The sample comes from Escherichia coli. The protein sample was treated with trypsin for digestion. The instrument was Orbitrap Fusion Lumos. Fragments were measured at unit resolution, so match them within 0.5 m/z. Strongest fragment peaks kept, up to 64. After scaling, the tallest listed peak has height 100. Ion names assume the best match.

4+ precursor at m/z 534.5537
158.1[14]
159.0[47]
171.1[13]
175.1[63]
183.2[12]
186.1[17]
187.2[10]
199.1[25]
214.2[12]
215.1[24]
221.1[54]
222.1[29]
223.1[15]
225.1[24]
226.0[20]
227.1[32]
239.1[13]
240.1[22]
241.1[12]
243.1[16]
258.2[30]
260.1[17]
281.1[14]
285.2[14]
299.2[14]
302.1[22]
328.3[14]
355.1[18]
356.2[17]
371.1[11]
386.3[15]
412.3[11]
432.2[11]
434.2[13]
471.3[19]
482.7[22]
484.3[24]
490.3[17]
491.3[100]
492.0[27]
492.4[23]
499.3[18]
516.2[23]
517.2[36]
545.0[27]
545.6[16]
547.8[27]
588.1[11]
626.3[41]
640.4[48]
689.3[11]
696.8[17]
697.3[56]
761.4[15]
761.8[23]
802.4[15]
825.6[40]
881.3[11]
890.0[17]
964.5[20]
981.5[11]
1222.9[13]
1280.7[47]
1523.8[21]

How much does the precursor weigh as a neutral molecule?
The neutral mass is 2134.186 Da, from (m/z − 1.00728) × 4.

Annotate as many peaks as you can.
158.1 -> y(1)-NH3, 159.0 -> b(2), 175.1 -> y(1), 260.1 -> b(3), 285.2 -> y(2)-H2O, 386.3 -> y(7)²⁺, 471.3 -> y(4), 491.3 -> y(9)²⁺, 547.8 -> y(10)²⁺, 626.3 -> b(12)²⁺ or y(17)³⁺, 640.4 -> y(12)²⁺, 697.3 -> y(13)²⁺, 761.8 -> y(14)²⁺, 825.6 -> y(15)²⁺, 890.0 -> y(16)²⁺, 964.5 -> y(9)-NH3, 981.5 -> y(9) or b(19)²⁺, 1222.9 -> y(11)

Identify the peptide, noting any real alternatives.
SATPEQELGKLPLGSRPAKR - 0.99